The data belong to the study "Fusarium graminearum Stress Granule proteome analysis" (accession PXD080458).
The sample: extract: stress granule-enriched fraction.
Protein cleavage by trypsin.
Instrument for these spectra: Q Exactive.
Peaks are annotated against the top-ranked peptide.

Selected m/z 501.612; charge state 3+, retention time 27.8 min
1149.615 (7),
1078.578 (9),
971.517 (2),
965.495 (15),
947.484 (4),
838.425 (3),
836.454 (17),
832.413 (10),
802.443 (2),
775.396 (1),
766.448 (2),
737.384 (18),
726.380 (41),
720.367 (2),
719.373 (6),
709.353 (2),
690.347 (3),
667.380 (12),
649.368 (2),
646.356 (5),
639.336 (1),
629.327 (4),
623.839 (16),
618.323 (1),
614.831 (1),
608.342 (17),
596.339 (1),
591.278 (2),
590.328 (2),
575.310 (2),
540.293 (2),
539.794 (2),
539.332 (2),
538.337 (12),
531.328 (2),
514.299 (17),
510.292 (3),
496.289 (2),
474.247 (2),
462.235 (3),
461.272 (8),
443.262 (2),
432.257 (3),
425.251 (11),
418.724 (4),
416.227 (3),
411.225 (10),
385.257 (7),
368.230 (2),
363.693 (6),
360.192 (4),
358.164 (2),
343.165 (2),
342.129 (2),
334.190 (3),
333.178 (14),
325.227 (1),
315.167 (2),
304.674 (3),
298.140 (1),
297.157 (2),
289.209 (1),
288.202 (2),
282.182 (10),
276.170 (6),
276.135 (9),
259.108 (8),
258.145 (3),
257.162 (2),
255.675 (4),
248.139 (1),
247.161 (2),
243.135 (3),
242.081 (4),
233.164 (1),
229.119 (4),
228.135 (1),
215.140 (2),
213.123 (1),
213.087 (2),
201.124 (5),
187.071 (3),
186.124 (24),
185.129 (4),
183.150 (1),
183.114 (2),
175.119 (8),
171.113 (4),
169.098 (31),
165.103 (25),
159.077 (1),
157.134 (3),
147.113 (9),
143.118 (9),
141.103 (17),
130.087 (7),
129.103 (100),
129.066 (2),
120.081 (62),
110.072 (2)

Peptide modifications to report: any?
No modification to report.

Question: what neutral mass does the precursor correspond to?
1501.814 Da [(m/z − 1.00728) × 3].

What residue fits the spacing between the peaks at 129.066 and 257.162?
Observed difference: 128.096. Matching residue: lysine (K). Residue mass: 128.095.

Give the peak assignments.
| m/z | ion |
|---|---|
| 120.081 | Imm-F |
| 129.066 | b2 |
| 129.103 | y1-H2O |
| 130.087 | y1-NH3 |
| 147.113 | y1 |
| 157.134 | int. AI-CO |
| 159.077 | int. GE-CO |
| 169.098 | b4-NH3++ |
| 185.129 | int. AI |
| 186.124 | int. GK |
| 187.071 | int. GE |
| 201.124 | int. EV-CO |
| 215.140 | int. IE-CO |
| 229.119 | int. EV |
| 243.135 | int. IE |
| 257.162 | b3 |
| 258.145 | y2-H2O |
| 276.170 | int. FK |
| 282.182 | int. PAI |
| 304.674 | y5++ |
| 315.167 | y3-H2O |
| 333.178 | y3 |
| 334.190 | b7++ |
| 358.164 | int. EVE |
| 360.192 | y6-H2O++ |
| 411.225 | int. PAIE |
| 416.227 | y11+++ |
| 425.251 | b5 |
| 443.262 | y4-H2O |
| 461.272 | y4 |
| 462.235 | int. EFKG |
| 474.247 | y8-H2O++ |
| 510.292 | int. PAIEV |
| 538.337 | b6 |
| 539.794 | y9++ |
| 540.293 | y9++ isotope |
| 575.310 | y10++ |
| 590.328 | y5-H2O |
| 608.342 | y5 |
| 614.831 | y11-H2O++ |
| 623.839 | y11++ |
| 639.336 | int. PAIEVE |
| 649.368 | b7-H2O |
| 667.380 | b7 |
| 719.373 | y6-H2O |
| 737.384 | y6 |
| 766.448 | b8 |
| 836.454 | y7 |
| 947.484 | y8-H2O |
| 965.495 | y8 |
| 1078.578 | y9 |
| 1149.615 | y10 |

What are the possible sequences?
AGKPAIEVEFKGEK
Confidence in the match: 99%
Alternative assignments: none
Probable second peptide in the scan: FQPDEPIR/2 at m/z 501.26, with y1 175.119, b2 276.135, y2 288.202, y3 385.257, y4 514.299, y5 629.327, y6 726.380